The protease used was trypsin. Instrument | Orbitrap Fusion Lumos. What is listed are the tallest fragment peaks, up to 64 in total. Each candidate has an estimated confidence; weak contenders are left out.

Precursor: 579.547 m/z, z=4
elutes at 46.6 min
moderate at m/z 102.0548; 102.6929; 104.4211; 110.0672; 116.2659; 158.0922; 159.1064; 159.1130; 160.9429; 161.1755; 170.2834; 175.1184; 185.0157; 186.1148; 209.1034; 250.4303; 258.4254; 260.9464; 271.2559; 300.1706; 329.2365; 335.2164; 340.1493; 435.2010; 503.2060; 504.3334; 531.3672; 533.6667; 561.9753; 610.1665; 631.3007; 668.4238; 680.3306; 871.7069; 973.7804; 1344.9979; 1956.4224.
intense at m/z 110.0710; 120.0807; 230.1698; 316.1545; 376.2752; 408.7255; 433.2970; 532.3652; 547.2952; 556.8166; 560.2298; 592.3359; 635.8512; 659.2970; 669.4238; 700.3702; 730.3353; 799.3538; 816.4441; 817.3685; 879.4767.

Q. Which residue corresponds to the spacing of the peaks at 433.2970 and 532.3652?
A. A difference of 99.0682 is observed; it matches valine (V), residue mass 99.0684.

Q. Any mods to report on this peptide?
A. Yes. Present: oxidation on M4 and a TMT 6/10/11-plex tag on K21.

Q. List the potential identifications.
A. HAFM[+15.9949]GVASVESASGEAVHVGK[+229.1629], probability 99%

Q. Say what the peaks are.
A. [(102.0548, "imm(E)"), (110.0710, "imm(H)"), (120.0807, "imm(F)"), (209.1034, "b2"), (230.1698, "intact tag"), (335.2164, "y4++"), (376.2752, "y1"), (433.2970, "y2"), (503.2060, "b4"), (532.3652, "y3"), (556.8166, "y9++"), (560.2298, "b5"), (592.3359, "y10++"), (631.3007, "a6"), (635.8512, "y11++"), (659.2970, "b6"), (669.4238, "y4"), (700.3702, "y12++"), (730.3353, "b7"), (799.3538, "b8-H2O"), (817.3685, "b8")]

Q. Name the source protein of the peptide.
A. Alpha-2-HS-glycoprotein (AHSG, A0ABI7YYG7), residues 312 to 332.

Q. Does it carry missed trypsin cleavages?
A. Count: 0.

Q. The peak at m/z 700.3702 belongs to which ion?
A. The ion at m/z 700.3702 is y12++, corresponding to the last 12 residues (ESASGEAVHVGK), charge 2+.

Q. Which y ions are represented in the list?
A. y1, y2, y3, y4, y9, y10, y11 and y12.